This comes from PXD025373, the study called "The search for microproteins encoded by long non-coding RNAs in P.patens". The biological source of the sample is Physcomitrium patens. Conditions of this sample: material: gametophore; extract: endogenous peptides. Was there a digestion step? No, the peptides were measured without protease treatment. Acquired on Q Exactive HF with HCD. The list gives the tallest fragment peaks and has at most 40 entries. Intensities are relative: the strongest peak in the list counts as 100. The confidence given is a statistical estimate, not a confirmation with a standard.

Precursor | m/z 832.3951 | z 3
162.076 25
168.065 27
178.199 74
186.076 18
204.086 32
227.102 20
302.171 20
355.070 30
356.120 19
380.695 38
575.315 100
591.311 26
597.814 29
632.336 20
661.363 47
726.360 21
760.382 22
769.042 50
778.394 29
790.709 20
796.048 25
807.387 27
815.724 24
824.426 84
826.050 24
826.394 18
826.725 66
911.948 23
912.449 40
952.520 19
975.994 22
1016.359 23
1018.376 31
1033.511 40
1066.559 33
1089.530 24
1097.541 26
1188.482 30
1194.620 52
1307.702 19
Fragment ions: 661.363 y7, 824.426 y8 +Y, 952.520 y9 +K, 1066.559 y10 +N, 1194.620 y12 +GA, 597.814 y12^2, 1307.702 y13 +L, 911.948 y18^2, 975.994 y19^2 +K, 1033.511 y20^2 +D, 1097.541 y21^2 +Q, 1018.376 b8, 1188.482 b10 +VA, 826.394 precursor-H2O^3, 826.725 precursor-NH3^3, 912.449 y18^2 iso1
What it could be:
- (ac)-MQQDKDDDVALGANKYGTRSALG, almost certain, 99%
Mods: acetylation on the N-terminus
Error: -4.9 ppm
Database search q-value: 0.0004
From protein: Uncharacterized protein (LOC112281367, A9SPX3)
Species: Physcomitrium patens
Measured neutral mass: 2494.163 Da